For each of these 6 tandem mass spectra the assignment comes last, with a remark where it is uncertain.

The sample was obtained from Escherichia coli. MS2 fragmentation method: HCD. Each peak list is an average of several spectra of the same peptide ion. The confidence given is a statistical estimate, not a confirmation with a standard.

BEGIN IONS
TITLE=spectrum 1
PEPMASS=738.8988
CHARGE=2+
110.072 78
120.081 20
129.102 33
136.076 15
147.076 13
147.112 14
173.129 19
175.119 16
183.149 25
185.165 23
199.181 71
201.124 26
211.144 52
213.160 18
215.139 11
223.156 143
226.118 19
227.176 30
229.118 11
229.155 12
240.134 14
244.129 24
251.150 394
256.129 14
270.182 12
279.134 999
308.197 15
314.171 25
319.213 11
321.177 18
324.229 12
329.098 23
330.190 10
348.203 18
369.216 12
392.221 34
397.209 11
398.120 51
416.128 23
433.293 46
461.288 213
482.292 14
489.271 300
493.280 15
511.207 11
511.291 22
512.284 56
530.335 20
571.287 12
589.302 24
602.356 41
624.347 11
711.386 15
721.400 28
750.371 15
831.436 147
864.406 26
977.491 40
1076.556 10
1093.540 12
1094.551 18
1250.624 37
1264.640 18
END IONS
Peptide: IISSVLNSNDISSK (high, 90%)
Intensity explained: 8%
Annotation: 129.102 = y_1-H2O, 147.112 = y_1, 199.181 = a_2, 227.176 = b_2, 321.177 = y_3, 864.406 = y_8, 977.491 = y_9, 1076.556 = y_10, 1250.624 = y_12

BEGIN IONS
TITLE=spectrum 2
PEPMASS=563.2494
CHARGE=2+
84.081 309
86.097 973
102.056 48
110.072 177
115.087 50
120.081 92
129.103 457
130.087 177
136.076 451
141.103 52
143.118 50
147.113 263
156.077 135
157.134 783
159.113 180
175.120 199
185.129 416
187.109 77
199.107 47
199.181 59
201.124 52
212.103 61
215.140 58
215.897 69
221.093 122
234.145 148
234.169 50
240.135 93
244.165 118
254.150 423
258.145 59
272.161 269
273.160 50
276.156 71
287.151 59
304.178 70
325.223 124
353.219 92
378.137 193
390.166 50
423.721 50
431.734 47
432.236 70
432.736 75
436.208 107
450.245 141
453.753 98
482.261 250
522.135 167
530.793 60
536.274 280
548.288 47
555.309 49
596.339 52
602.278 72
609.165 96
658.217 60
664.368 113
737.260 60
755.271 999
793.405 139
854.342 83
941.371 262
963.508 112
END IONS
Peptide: ALSVPC[Cysteinyl]SDSK (very high, 99%)
Intensity explained: 64%
Annotation: 84.081 = imm. K-NH3, 86.097 = imm. L/I, 129.103 = y_1-H2O, 130.087 = y_1-NH3, 147.113 = y_1, 157.134 = a_2, 159.113 = internal-SV-CO, 185.129 = b_2, 187.109 = internal-SV, 201.124 = internal-LS, 234.145 = y_2, 244.165 = a_3, 254.150 = b_3-H2O, 272.161 = b_3, 273.160 = b_3 M+1, 353.219 = b_4-H2O, 378.137 = y_6^2, 436.208 = y_4, 522.135 = internal-PC[Cysteinyl]SD, 609.165 = internal-PC[Cysteinyl]SDS, 658.217 = y_5, 737.260 = y_6-H2O, 755.271 = y_6, 854.342 = y_7, 941.371 = y_8

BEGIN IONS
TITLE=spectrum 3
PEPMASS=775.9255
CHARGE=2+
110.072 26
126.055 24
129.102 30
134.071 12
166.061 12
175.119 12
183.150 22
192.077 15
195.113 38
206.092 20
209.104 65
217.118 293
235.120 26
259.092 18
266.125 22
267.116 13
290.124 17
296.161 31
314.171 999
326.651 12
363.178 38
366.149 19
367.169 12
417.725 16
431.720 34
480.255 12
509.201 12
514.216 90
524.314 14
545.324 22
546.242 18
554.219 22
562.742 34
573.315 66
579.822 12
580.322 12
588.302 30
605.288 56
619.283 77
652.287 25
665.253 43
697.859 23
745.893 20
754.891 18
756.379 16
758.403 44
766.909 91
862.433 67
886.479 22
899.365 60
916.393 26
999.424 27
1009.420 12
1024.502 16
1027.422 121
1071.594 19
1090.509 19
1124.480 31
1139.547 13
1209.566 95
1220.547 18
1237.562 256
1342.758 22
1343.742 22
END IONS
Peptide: AHGTIAEVVNHFKK (high, 90%)
Intensity explained: 7%
Annotation: 110.072 = imm. H, 129.102 = y_1-H2O, 209.104 = b_2, 266.125 = b_3, 367.169 = b_4, 480.255 = b_5, 1071.594 = y_9, 1342.758 = y_12, 1343.742 = y_12 M+1

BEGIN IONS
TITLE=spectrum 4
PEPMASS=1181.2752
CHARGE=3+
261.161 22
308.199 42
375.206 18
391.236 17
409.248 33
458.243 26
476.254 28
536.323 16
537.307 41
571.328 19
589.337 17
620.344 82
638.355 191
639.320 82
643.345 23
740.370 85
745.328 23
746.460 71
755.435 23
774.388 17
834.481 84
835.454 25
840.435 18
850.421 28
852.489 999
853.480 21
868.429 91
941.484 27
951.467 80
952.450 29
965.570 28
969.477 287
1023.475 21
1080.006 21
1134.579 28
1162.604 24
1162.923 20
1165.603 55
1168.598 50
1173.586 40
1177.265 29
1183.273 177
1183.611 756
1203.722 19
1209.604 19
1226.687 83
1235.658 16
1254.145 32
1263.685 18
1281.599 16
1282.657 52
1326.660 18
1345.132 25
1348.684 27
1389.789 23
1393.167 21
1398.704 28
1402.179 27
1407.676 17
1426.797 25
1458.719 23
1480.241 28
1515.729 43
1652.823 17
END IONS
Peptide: FLNTLYTM[Oxidation]GPSPEPNM[Oxidation]TILWSEKLPLNFKK (moderate, 80%)
Annotation: 261.161 = b_2, 375.206 = b_3, 458.243 = b_4-H2O, 476.254 = b_4, 536.323 = y_4, 571.328 = b_5-H2O, 589.337 = b_5, 746.460 = y_6, 1203.722 = y_10, 1389.789 = y_11, 1398.704 = b_24^2

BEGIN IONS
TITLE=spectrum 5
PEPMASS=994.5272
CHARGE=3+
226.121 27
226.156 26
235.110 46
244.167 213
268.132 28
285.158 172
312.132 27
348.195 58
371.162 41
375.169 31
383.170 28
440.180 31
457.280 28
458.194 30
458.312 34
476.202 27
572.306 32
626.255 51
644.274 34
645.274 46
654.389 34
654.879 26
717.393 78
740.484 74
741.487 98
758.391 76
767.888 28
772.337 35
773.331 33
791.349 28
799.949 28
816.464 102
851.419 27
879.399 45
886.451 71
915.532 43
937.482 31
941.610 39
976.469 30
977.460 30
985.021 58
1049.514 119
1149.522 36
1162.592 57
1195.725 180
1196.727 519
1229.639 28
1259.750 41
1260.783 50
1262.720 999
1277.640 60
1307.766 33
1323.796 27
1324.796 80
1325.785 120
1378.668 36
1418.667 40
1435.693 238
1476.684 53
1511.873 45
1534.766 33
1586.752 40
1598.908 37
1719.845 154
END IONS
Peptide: NKIEAGYVAVGK[Dimethyl:2H(4)]NAVGTDLYQWDNVPK (high, 90%)
Intensity explained: 28%
Annotation: 226.121 = b_2-NH3, 226.156 = y_2-H2O, 244.167 = y_2, 285.158 = internal-NAV, 457.280 = y_4, 572.306 = y_5, 758.391 = y_6, 767.888 = y_13^2, 851.419 = y_15-H2O^2, 886.451 = y_7, 1049.514 = y_8, 1162.592 = y_9, 1277.640 = y_10, 1378.668 = y_11, 1418.667 = y_12-NH3, 1435.693 = y_12, 1534.766 = y_13, 1719.845 = y_15

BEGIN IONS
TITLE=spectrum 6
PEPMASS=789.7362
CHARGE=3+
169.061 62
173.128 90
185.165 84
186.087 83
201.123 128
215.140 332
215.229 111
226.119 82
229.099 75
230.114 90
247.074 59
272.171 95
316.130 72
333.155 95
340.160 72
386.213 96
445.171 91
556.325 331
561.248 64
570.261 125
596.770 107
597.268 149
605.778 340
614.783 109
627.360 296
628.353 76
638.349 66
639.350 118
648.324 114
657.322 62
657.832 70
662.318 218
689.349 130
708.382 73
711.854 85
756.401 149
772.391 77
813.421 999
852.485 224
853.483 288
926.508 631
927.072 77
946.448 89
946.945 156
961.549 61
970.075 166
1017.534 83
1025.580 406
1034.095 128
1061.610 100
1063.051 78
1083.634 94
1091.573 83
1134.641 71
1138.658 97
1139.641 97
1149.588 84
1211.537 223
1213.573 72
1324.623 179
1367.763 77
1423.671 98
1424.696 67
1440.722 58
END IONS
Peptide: QGF[Deamidated]ELDATHGTAIVLGEAGINPR (very high, 99%)
Intensity explained: 47%
Annotation: 169.061 = b_2-NH3, 186.087 = b_2, 230.114 = internal-GTA, 272.171 = y_2, 316.130 = b_3-H2O, 386.213 = y_3, 445.171 = b_4-H2O, 556.325 = y_5, 627.360 = y_6, 628.353 = y_6 M+1, 756.401 = y_7, 813.421 = y_8, 926.508 = y_9, 1017.534 = y_20^2, 1025.580 = y_10, 1091.573 = y_21^2, 1138.658 = y_11, 1211.537 = b_12-H2O, 1324.623 = b_13-H2O, 1367.763 = y_14, 1423.671 = b_14-H2O, 1424.696 = b_14-H2O M+1